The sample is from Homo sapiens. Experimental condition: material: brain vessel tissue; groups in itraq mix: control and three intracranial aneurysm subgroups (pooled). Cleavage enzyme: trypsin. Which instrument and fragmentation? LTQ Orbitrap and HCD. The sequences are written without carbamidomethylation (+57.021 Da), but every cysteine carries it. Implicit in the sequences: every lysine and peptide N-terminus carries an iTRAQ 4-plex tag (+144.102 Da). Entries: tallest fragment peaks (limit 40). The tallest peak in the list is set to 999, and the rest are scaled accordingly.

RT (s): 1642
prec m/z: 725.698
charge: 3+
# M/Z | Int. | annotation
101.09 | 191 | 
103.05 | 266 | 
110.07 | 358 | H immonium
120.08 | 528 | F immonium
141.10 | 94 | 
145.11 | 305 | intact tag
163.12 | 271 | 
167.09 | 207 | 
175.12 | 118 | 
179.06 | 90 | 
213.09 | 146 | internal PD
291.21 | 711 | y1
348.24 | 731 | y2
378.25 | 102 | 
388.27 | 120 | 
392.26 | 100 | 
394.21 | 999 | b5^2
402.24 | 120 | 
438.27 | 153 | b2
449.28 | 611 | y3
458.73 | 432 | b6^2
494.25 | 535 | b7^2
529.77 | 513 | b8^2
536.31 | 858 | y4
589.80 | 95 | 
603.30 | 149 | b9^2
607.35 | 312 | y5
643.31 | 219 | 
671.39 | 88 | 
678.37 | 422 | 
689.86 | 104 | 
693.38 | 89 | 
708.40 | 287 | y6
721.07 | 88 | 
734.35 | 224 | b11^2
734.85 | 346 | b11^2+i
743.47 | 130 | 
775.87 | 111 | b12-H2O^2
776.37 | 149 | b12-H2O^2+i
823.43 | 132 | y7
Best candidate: HRHPDEAAFFDTASTGK [near certain, 99%]
PTMs: only the fixed ones | Theoretical neutral mass: 2174.0748 Da | Backbone bonds with an ion: 13 of 16 | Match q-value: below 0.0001 | Protein match: Fibrinogen alpha chain (FGA, P02671) | Neutral mass: 2174.072 Da